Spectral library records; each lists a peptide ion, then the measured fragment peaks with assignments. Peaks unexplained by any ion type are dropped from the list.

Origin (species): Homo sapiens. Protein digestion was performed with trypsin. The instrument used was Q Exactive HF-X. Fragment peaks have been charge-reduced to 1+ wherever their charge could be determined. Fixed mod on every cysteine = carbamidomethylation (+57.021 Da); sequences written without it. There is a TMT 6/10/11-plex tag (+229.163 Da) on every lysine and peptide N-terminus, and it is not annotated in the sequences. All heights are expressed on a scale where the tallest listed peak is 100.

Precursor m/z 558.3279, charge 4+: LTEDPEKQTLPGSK
101.071  8 = Q immonium / 102.055  11 = E immonium / 230.170  100 = tag ion / 300.191  5 = y4-18(2+) / 315.259  5 = a1 / 343.254  11 = b1 /
376.276  63 = y1 / 444.302  7 = b2 / 463.308  11 = y2 / 520.330  26 = y3 / 573.344  10 = b3 / 617.383  100 = y4 /
670.362  6 = b4-18 / 688.372  57 = b4 / 1243.729  5 = a7 / 1271.727  23 = b7 / 1371.793  7 = a8 / 1399.782  18 = b8 /
1482.822  23 = b9-18 / 1500.831  10 = b9
Probability: 0.99